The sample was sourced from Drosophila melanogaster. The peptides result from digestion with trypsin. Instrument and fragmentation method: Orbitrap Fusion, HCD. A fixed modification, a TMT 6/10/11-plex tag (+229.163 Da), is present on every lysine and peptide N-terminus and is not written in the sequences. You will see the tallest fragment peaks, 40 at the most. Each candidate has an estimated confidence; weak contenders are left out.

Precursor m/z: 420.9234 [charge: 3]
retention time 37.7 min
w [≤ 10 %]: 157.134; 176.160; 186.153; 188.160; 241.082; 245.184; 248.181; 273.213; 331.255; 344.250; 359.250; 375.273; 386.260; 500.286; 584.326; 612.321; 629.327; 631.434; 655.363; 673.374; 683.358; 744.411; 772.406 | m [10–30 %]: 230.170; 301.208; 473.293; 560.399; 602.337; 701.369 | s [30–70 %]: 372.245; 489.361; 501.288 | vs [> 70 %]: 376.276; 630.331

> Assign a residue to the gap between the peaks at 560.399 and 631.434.
For a gap of 71.035, the match is alanine (A), with residue mass 71.037.

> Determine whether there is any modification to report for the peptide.
No reportable modification.

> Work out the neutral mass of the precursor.
It comes to 1259.748 Da, via (m/z − 1.00728) × 3.

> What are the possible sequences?
AAEEAALK
Est. probability: 99%

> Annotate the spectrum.
230.170 -> tag ion, 245.184 -> y2^2, 273.213 -> a1, 301.208 -> b1, 344.250 -> a2, 359.250 -> y1-17, 372.245 -> b2, 376.276 -> y1, 473.293 -> a3, 489.361 -> y2, 501.288 -> b3, 560.399 -> y3, 602.337 -> a4, 612.321 -> b4-18, 630.331 -> b4, 631.434 -> y4, 673.374 -> a5, 683.358 -> b5-18, 701.369 -> b5, 744.411 -> a6, 772.406 -> b6

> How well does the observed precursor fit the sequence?
Computed m/z 420.9236, giving -0.6 ppm error.

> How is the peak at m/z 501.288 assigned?
The ion b3 gives the peak at m/z 501.288; it corresponds to the first 3 residues (AAE), charge 1+.